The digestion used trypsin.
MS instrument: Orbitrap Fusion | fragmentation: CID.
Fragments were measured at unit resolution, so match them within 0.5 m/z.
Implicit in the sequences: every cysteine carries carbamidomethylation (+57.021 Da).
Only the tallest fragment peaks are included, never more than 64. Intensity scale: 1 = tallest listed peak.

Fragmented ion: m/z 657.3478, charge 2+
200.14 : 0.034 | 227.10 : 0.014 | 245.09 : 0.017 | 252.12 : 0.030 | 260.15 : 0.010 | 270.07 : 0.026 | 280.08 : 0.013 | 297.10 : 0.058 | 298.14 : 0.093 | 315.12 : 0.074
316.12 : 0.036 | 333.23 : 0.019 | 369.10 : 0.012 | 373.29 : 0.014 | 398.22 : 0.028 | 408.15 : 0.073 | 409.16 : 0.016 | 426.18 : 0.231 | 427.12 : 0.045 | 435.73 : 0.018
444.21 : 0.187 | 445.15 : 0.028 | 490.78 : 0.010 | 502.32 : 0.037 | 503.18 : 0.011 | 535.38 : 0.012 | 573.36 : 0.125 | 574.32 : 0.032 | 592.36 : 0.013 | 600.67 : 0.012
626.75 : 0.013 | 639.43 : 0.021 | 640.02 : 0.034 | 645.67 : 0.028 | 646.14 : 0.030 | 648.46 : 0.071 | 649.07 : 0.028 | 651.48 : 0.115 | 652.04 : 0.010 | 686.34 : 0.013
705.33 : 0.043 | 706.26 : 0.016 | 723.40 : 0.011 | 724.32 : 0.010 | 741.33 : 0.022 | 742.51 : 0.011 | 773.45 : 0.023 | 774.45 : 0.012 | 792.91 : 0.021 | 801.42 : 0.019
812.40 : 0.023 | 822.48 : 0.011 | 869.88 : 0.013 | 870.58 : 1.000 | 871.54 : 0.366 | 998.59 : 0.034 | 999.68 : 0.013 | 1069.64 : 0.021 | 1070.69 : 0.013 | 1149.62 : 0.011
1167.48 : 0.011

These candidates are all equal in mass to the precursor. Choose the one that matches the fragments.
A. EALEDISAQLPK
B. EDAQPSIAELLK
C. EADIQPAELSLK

Answer: B
Matched fragment ions of the b and y series: 4 for A, 18 for B and 5 for C.

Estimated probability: 99%
Assigned peaks:
870.58  y8
871.54  y8 13C
426.18  b4-18
444.21  b4
573.36  y5
298.14  b3-18
648.46  parent-18(2+)
502.32  y4
316.12  b3
998.59  y9
574.32  y5 13C
445.15  b4 13C
812.40  b8
773.45  y7
741.33  b7
1069.64  y10
373.29  y3
999.68  y9 13C
1070.69  y10 13C
774.45  y7 13C
503.18  y4 13C
742.51  b7 13C